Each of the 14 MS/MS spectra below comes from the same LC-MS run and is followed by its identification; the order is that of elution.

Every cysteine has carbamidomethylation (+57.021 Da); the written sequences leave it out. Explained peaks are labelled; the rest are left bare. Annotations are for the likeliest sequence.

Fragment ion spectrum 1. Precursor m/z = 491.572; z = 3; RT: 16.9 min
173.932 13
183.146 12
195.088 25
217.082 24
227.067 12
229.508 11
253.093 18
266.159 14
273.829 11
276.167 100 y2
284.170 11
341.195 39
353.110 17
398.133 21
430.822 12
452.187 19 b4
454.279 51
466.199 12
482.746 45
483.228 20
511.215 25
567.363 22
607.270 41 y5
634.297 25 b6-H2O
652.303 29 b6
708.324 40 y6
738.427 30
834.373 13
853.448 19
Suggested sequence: AQHDVTLTDTDTR (fairly confident)
Mods: none
Intensity explained: 35%
Precursor neutral mass: 1471.694 Da

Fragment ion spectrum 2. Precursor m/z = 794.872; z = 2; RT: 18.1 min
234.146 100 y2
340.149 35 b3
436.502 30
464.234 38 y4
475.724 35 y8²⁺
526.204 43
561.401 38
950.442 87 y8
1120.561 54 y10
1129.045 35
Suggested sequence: (-17.03)-QVEEGIKENDTESK (fairly confident)
Mods: cyclisation to pyroglutamate on the N-terminus
Intensity explained: 71%
Precursor neutral mass: 1587.729 Da

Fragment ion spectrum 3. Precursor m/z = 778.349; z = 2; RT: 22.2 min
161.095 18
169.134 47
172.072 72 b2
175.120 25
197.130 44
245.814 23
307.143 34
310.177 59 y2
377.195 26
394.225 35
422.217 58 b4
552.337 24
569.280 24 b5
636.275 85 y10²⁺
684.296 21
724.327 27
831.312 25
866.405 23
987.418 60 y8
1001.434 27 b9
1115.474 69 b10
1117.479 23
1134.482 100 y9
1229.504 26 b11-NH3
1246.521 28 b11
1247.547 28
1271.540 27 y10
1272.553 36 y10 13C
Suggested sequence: GNIHFDSTENMYK (confident)
Mods: none
Intensity explained: 61%
Precursor neutral mass: 1554.683 Da

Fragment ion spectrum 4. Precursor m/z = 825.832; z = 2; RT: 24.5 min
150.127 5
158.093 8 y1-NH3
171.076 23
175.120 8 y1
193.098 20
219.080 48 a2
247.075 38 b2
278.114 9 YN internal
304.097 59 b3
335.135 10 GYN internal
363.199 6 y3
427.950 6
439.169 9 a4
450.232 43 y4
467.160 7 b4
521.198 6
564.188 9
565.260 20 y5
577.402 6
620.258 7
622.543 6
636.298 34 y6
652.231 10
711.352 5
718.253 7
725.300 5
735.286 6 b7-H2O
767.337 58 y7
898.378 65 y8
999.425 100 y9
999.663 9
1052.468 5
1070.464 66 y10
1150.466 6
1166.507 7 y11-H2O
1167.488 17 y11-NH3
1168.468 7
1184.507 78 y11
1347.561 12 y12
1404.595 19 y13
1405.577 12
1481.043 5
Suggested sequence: DMGYNATMMADSTSR (confident)
Mods: none
Intensity explained: 82%
Precursor neutral mass: 1649.649 Da

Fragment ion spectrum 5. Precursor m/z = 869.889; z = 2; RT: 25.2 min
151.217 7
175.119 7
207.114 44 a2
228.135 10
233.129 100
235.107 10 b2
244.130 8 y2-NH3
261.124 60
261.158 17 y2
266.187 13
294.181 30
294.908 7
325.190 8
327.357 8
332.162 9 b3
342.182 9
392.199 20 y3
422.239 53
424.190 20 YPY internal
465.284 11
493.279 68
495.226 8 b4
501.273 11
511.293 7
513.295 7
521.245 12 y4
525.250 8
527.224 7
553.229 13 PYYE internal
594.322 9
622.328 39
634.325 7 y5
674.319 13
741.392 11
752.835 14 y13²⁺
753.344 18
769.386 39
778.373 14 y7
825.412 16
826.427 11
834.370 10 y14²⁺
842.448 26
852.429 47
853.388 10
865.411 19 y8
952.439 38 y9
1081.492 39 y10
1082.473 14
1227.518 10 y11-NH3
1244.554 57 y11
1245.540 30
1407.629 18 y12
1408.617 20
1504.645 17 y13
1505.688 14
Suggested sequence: AYPYYESSGSLEMNK (confident)
Mods: none
Intensity explained: 35%
Precursor neutral mass: 1737.763 Da

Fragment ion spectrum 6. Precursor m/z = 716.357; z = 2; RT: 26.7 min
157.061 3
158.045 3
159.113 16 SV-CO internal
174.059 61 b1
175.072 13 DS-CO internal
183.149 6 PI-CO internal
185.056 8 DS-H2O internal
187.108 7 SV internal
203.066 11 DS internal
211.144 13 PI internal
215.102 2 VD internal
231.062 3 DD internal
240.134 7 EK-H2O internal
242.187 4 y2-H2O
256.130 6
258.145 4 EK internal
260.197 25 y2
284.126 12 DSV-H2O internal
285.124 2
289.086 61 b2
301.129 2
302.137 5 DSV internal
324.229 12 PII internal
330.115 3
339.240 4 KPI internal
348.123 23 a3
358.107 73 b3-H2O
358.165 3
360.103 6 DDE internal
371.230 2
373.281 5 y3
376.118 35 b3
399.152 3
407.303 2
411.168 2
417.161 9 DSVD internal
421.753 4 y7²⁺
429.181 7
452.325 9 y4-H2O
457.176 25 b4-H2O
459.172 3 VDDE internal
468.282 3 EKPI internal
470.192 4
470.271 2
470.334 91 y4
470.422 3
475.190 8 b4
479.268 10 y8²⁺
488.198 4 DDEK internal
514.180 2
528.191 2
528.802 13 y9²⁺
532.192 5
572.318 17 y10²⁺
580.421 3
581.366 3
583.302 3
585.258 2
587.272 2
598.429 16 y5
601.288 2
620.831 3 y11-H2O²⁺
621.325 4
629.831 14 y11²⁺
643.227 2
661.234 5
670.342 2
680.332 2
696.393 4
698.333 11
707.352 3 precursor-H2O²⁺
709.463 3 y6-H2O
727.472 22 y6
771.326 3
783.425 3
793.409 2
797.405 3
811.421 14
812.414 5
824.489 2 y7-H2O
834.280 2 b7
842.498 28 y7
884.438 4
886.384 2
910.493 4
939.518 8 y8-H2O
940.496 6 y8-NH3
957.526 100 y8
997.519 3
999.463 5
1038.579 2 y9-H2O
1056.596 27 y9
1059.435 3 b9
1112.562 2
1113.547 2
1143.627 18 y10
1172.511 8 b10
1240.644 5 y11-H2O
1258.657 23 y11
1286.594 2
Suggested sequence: (+42.01)-MDSVDDEKPIIK (confident)
Mods: acetylation on the N-terminus
Intensity explained: 86%
Precursor neutral mass: 1430.699 Da

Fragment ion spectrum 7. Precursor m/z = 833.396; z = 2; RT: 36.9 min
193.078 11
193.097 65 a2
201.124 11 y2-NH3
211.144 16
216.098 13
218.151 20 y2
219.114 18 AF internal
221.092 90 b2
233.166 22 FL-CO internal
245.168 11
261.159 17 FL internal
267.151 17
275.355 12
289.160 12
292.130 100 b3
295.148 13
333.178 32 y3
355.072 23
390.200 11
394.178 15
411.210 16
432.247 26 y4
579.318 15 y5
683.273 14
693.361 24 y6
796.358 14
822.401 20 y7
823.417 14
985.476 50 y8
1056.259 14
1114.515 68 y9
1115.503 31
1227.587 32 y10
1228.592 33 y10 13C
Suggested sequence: GYAFLEYENFVDAK (confident)
Mods: none
Intensity explained: 72%
Precursor neutral mass: 1664.777 Da

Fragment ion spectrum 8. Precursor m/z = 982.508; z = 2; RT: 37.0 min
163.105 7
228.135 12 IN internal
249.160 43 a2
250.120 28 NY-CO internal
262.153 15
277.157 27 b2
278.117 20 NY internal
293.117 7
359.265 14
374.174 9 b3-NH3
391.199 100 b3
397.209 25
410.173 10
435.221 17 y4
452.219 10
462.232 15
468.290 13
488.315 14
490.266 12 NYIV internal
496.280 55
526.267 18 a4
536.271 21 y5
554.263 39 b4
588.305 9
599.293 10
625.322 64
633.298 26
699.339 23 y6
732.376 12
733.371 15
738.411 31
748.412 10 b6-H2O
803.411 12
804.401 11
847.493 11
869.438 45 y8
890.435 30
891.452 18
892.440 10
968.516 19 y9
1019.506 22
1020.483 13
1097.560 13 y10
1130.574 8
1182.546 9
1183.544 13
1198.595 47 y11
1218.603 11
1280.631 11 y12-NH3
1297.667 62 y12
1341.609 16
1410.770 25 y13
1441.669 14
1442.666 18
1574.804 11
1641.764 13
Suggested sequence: YINYIVTEVGLYTSSNK (confident)
Mods: none
Intensity explained: 50%
Precursor neutral mass: 1963.001 Da

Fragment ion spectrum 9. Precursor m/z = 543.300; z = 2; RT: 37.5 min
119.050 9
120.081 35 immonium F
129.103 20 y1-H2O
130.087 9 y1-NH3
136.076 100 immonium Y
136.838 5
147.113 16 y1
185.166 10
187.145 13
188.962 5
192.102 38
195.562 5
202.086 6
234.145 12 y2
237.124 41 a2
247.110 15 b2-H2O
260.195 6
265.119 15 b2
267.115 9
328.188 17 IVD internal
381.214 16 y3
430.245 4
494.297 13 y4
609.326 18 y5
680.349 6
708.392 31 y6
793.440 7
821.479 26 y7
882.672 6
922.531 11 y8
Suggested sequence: YTIVDLFSK (confident)
Mods: none
Intensity explained: 75%
Precursor neutral mass: 1084.585 Da

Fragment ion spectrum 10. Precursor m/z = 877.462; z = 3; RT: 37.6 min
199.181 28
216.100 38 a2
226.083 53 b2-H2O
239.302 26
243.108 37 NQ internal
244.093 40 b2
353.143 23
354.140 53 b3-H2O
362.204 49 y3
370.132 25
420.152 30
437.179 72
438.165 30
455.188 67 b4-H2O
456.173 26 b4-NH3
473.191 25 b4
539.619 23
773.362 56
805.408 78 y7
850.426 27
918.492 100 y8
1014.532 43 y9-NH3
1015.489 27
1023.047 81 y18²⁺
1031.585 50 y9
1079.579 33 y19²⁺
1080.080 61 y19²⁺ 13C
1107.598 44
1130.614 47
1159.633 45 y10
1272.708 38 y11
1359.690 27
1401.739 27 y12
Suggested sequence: ENQTISLADEKEIQILNDLTSQK (fairly confident)
Mods: none
Intensity explained: 66%
Precursor neutral mass: 2629.364 Da

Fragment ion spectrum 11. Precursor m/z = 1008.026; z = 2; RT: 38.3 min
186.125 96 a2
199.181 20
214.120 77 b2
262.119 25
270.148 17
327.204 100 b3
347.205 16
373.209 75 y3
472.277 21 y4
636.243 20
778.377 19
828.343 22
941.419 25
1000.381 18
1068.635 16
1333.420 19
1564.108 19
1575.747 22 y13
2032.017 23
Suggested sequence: NVLIYDGSEYLIYVPEK (fairly confident)
Mods: none
Intensity explained: 60%
Precursor neutral mass: 2014.037 Da

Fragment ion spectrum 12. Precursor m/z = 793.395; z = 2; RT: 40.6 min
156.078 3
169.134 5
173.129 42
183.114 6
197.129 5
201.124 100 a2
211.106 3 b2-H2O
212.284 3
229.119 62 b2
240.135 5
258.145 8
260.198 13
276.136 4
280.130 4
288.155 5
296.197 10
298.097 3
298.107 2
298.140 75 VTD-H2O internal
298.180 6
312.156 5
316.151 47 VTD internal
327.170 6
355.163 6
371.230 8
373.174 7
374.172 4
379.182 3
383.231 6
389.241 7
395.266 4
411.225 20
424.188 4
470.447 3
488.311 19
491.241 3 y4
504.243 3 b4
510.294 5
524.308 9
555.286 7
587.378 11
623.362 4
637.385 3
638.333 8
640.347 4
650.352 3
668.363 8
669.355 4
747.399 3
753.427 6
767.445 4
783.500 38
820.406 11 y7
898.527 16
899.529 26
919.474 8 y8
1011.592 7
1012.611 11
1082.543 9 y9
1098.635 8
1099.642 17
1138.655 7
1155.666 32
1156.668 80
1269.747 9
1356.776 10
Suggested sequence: DLFQYVTDLENTK (fairly confident)
Mods: none
Intensity explained: 36%
Precursor neutral mass: 1584.775 Da

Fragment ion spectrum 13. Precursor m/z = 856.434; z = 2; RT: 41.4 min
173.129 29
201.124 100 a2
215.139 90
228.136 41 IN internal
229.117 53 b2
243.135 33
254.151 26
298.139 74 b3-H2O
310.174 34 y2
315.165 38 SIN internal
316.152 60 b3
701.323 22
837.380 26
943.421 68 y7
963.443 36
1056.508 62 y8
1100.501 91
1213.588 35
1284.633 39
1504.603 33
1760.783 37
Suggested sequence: DLSINLLNEFNEYK (fairly confident)
Mods: none
Intensity explained: 52%
Precursor neutral mass: 1710.853 Da

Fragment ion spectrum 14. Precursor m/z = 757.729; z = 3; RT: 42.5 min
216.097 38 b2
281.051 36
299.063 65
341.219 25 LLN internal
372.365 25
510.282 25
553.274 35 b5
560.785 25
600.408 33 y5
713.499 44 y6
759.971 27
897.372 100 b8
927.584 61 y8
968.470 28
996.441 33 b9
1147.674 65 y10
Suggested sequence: TNTHVNDDVQGYDVLLNLLK (fairly confident)
Mods: none
Intensity explained: 65%
Precursor neutral mass: 2270.165 Da

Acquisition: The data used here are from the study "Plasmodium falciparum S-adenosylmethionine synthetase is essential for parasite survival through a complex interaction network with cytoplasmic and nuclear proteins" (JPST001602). Sample details: organism: Plasmodium falciparum; strain: NF54; extract: streptavidin pull-down of biotinylated proteins; method: nanoLC-MS/MS Orbitrap Exploris 480 DDA positive mode. Proteolysis was carried out with trypsin. Dissociation method: HCD.